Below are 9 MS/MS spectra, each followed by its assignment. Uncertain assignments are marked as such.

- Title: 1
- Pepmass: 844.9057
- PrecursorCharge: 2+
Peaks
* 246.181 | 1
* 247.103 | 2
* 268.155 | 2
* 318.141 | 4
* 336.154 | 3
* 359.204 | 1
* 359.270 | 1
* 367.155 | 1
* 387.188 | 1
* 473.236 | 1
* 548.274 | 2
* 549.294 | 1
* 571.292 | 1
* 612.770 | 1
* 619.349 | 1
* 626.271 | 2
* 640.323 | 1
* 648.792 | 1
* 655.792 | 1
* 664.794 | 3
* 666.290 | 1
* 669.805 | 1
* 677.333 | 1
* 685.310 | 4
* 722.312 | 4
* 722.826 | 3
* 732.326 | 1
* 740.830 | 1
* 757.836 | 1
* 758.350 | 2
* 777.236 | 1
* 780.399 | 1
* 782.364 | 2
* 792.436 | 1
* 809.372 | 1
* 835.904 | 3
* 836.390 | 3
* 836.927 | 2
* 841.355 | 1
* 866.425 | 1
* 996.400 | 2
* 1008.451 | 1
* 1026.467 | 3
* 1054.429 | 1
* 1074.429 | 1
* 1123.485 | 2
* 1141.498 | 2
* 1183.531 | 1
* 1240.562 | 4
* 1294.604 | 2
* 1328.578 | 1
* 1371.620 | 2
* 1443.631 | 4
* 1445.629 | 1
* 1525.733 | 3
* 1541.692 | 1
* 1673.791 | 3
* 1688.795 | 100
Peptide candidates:
  YTALVDQEEKEDVK, carrying a sodium ion in place of a proton (+21.982 Da) at an undetermined site, 90%
Measured neutral mass: 1687.797 Da
Peak assignments:
y2 246.181
y5 640.323
y8 1026.467
y9 1141.498
y10 1240.562
y11^2 677.333
y13 1525.733
b3 336.154
b11 1328.578
b11^2 664.794
b12 1443.631
b12^2 722.312
y8-H2O 1008.451
y9-H2O 1123.485
b2-H2O 247.103
b3-H2O 318.141
b11-H2O^2 655.792
precursor-H2O^2 835.904
precursor-NH3^2 836.390
precursor 1688.795
int EEK 387.188

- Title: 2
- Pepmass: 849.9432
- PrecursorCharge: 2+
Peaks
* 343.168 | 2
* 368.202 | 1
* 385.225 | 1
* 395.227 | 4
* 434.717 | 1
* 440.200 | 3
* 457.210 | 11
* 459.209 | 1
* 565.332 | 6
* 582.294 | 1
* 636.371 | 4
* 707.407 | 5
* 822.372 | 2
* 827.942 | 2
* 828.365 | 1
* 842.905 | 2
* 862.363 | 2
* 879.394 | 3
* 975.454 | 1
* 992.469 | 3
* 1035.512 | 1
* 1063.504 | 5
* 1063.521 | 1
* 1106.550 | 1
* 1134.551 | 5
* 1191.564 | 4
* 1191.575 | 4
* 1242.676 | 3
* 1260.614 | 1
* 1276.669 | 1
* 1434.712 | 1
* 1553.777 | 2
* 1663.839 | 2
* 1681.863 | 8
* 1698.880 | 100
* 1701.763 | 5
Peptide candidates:
  RAN(deam)NTTYGLAAGLFTK, 60%
  RANN(deam)TTYGLAAGLFTK, 35%
Same sequence; the site is what is uncertain.
Measured neutral mass: 1697.872 Da
Peak assignments (top candidate):
y3 395.227
y5 565.332
y6 636.371
y7 707.407
y12 1242.676
b3 343.168
b4 457.210
b7 822.372
b8 879.394
b8^2 440.200
b9 992.469
b10 1063.521
b11 1134.551
b12 1191.575
b8-NH3 862.363
b9-NH3 975.454
a10 1035.512
a11 1106.550
precursor 1698.880

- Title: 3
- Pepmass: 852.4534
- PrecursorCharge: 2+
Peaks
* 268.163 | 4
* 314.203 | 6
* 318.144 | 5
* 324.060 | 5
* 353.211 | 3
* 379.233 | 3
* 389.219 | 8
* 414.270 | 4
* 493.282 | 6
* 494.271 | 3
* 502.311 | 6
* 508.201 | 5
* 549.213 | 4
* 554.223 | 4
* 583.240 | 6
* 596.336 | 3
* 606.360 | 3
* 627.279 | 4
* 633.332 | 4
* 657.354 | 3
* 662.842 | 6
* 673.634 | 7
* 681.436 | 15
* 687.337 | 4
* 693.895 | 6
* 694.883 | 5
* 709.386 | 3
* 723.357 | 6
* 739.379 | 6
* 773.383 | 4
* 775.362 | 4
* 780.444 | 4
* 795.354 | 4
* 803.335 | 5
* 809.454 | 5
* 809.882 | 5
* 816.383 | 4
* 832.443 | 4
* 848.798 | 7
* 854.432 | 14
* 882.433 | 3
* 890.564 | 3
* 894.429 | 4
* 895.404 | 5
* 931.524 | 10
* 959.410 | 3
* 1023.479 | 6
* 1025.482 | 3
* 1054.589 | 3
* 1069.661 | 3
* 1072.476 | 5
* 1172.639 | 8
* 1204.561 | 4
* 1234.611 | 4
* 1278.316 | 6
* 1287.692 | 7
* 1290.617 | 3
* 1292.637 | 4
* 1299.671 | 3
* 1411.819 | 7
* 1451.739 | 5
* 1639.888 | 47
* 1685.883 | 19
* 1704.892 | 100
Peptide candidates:
  M(ox)GLVDQLVEPLGPGIK + a sodium ion in place of a proton (+21.982 Da) (site open), 40%
Measured neutral mass: 1702.892 Da
Peak assignments:
y4 414.270
y7 681.436
y12 1287.692
y13^2 693.895
b3 318.144
b5 554.223
b7 795.354
b8 894.429
b9 1023.479
b12 1290.617

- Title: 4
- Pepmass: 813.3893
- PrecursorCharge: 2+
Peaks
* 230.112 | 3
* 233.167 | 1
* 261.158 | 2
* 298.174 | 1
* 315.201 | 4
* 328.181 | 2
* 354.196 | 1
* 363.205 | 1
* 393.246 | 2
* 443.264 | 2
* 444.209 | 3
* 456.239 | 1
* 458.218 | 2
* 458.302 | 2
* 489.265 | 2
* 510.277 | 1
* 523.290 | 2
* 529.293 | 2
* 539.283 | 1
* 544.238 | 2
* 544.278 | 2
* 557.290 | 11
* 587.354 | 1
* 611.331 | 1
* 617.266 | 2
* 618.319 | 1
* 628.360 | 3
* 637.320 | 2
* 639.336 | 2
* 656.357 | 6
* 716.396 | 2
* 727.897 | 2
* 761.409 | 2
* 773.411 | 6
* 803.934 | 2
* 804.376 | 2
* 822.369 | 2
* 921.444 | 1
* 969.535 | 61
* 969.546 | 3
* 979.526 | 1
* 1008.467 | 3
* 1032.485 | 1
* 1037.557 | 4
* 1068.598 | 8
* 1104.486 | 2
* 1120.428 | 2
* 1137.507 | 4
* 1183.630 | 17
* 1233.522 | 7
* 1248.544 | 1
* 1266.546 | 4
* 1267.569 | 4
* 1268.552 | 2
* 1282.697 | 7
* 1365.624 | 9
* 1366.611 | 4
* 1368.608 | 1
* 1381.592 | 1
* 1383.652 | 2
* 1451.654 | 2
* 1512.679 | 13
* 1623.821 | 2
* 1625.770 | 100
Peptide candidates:
  IFVEESVYDEFVK, carrying a sodium ion in place of a proton (+21.982 Da) at an undetermined site, 90%
Measured neutral mass: 1624.764 Da
Peak assignments:
y3 393.246
y4 544.278
y6 822.369
y7 921.444
y8 1008.467
y9 1137.507
y10 1266.546
y11 1365.624
y12 1512.679
b2 261.158
b4 489.265
b5 618.319
b10 1233.522
y10-H2O 1248.544
a2 233.167
precursor-H2O^2 804.376
precursor 1625.770

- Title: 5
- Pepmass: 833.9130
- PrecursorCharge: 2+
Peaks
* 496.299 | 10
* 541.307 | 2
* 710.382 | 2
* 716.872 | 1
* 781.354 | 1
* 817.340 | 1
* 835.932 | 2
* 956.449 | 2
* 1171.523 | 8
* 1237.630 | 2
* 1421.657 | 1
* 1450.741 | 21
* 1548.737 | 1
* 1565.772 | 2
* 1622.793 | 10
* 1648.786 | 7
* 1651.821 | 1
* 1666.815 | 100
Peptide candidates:
  TDVNYTQLVDLHAR, carrying a sodium ion in place of a proton (+21.982 Da) at an undetermined site, 40%
Measured neutral mass: 1665.811 Da
Peak assignments:
y4 496.299
y10 1237.630
y12 1450.741
y13 1565.772
b10 1171.523
b12 1421.657
y12-H2O^2 716.872
y13-NH3 1548.737
precursor 1666.815

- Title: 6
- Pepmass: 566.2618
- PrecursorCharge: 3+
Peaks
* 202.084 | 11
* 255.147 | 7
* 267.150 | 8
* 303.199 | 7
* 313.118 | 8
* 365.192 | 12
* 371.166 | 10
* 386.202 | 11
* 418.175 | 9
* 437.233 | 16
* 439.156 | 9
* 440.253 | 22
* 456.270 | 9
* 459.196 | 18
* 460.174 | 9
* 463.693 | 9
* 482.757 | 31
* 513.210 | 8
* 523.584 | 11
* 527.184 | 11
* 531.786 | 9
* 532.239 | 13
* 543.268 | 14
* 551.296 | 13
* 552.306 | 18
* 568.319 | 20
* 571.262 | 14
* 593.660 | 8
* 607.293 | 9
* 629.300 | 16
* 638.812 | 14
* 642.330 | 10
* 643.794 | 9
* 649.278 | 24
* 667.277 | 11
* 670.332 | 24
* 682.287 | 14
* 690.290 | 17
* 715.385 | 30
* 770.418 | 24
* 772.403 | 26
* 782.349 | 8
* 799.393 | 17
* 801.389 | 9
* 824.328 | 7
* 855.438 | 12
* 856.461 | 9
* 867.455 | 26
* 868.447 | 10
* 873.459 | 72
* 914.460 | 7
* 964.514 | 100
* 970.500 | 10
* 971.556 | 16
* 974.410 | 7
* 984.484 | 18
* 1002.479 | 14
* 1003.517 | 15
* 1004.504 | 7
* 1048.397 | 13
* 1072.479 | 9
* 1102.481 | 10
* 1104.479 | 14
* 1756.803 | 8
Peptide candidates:
  EYFS(-h2o)WEGTFQHVGK, 65%
  EYFSWE(-h2o)GTFQHVGK, 20%
Same sequence; the site is what is uncertain.
Measured neutral mass: 1695.764 Da
Peak assignments (top candidate):
y3 303.199
y4 440.253
y5 568.319
y6 715.385
y8 873.459
y8^2 437.233
y11^2 629.300
b6 824.328
y5-NH3 551.296
y8-H2O 855.438
y9-H2O 984.484
int QHV 365.192

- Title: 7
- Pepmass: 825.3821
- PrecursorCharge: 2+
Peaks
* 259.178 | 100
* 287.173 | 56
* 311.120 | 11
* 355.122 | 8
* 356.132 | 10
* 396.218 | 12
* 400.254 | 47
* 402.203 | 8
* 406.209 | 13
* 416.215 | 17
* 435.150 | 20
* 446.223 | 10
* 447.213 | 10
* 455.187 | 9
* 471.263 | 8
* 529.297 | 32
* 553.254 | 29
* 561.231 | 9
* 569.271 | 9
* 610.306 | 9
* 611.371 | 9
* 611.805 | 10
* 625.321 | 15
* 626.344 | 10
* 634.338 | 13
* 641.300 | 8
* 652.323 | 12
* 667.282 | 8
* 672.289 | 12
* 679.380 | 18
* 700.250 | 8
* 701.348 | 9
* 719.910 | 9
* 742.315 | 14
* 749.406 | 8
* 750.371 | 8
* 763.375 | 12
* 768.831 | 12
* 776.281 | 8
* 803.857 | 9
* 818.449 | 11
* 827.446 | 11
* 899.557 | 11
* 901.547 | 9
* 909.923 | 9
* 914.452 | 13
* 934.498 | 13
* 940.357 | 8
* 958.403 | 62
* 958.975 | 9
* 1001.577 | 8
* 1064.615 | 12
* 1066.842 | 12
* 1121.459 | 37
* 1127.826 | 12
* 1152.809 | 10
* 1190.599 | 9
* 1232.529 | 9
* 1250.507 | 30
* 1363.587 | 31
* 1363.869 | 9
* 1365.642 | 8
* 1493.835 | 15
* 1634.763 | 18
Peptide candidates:
  (+26)-LFLEYTDSSYEEK, 40%
Measured neutral mass: 1648.750 Da
Peak assignments:
y6 742.315
y8 958.403
y9 1121.459
y9^2 561.231
y10 1250.507
y11 1363.587
b2 287.173
b3 400.254
b4 529.297
a2 259.178

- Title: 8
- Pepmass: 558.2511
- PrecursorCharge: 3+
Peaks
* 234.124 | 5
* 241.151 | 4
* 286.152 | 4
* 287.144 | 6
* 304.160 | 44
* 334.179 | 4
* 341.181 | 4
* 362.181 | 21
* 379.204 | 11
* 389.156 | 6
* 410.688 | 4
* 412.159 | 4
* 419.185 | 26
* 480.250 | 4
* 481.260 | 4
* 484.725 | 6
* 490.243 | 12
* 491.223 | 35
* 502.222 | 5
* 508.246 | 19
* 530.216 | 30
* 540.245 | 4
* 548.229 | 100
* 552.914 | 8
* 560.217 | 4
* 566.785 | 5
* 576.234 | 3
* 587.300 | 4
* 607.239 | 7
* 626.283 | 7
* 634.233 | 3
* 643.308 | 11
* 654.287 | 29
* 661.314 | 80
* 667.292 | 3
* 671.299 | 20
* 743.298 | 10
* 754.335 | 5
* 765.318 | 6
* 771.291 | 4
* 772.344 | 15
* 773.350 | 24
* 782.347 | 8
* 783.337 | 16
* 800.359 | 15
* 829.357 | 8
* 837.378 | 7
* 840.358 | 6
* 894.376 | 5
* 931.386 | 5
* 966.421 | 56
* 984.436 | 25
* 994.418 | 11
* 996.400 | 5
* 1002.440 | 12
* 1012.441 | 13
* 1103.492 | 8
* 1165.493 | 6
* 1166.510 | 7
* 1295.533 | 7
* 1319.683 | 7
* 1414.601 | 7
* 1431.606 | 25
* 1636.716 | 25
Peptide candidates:
  QLHEYETE(-h2o)LEDER, 90%
Measured neutral mass: 1671.731 Da
Peak assignments:
y2 304.160
y3 419.185
y4 548.229
y5 661.314
y6 772.344
y8 1002.440
y9 1165.493
y11 1431.606
b3 379.204
b4 508.246
b6 800.359
b8 1012.441
y2-H2O 286.152
y4-H2O 530.216
y5-H2O 643.308
y6-H2O 754.335
y8-H2O 984.436
y11-NH3 1414.601
b3-NH3 362.181
b4-H2O 490.243
b4-NH3 491.223
b5-NH3 654.287
b6-H2O 782.347
b6-NH3 783.337
b8-H2O 994.418

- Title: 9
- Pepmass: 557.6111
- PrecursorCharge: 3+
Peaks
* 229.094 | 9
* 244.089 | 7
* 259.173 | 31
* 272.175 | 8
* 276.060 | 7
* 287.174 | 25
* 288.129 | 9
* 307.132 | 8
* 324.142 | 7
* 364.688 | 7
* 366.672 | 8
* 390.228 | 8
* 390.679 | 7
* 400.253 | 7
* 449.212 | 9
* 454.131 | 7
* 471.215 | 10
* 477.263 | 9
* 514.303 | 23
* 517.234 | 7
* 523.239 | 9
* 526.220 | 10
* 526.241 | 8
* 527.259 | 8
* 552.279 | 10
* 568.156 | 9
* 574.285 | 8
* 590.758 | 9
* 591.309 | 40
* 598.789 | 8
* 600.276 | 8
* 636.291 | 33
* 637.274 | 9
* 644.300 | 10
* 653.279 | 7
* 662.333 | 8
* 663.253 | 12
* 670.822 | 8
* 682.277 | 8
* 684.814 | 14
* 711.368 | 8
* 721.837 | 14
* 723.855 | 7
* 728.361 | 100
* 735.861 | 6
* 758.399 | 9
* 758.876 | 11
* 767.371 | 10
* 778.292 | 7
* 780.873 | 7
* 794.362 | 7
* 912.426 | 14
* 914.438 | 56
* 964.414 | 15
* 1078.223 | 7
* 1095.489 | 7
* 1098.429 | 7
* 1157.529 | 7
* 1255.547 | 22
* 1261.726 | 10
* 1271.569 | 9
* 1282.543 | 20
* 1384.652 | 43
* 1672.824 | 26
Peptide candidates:
  (+26)-IFINNEWHNSVSGK, 85%
Measured neutral mass: 1669.811 Da
Peak assignments:
y4 390.228
y5 477.263
y6 591.309
y7 728.361
y7^2 364.688
y8 914.438
y10 1157.529
y11 1271.569
y11^2 636.291
y12 1384.652
b2 287.174
b3 400.253
b4 514.303
y6-NH3 574.285
y8-NH3^2 449.212
int NN 229.094
int WH 324.142
int INNE 471.215

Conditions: The sample was sourced from Mus musculus. Proteins were subjected to digestion with trypsin. Run on timsTOF Pro. Multiply charged fragments may be listed at their singly charged m/z, since the data were charge-deconvoluted.